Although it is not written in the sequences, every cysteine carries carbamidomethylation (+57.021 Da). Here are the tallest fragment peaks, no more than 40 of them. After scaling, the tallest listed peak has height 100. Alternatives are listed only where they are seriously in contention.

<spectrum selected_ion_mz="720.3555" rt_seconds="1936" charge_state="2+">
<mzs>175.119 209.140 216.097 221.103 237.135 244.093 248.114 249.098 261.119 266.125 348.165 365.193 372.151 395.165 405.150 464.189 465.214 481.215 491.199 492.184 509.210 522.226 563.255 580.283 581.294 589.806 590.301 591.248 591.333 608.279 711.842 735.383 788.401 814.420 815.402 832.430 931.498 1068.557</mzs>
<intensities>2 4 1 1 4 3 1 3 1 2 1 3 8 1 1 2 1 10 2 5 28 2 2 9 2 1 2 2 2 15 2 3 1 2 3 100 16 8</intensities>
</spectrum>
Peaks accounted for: 175.119 is y1 +R, 735.383 is y7, 832.430 is y8 +P, 931.498 is y9 +V, 1068.557 is y10 +H, 244.093 is b2 +NE, 372.151 is b3 +Q, 509.210 is b4 +H, 608.279 is b5 +V, 814.420 is y8-H2O, 815.402 is y8-NH3, 589.806 is y11-H2O 2+, 590.301 is y11-NH3 2+, 491.199 is b4-H2O, 492.184 is b4-NH3, 591.248 is b5-NH3, 216.097 is a2, 481.215 is a4, 580.283 is a5, 711.842 is p-NH3 2+, 209.140 is internal HV-CO, 237.135 is internal HV, 266.125 is internal QH, 365.193 is internal QHV, 395.165 is internal EQH
Call: NEQHVPGSPFTAR
Probability: 99%
Alternatives: none
Modified residues: none | Monoisotopic mass: 1438.6953 Da | Precursor mass error: +0.8 ppm | Protein match: Filamin-A (FLNA, P21333) | Position in protein: 1939-1951 | Precursor neutral mass: 1438.696 Da | Cleavage: one end was not made by the enzyme | Residues the ladder does not order: N1-E2, G7-A12

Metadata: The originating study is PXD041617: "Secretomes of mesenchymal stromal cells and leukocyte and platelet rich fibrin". Sample origin: Homo sapiens. Sample conditions: material: L-PRF conditioned medium; extract: conditioned medium, 3 kDa ultrafiltration. Protease used: trypsin. Tandem mass spectra were obtained on LTQ Orbitrap Elite by means of HCD fragmentation.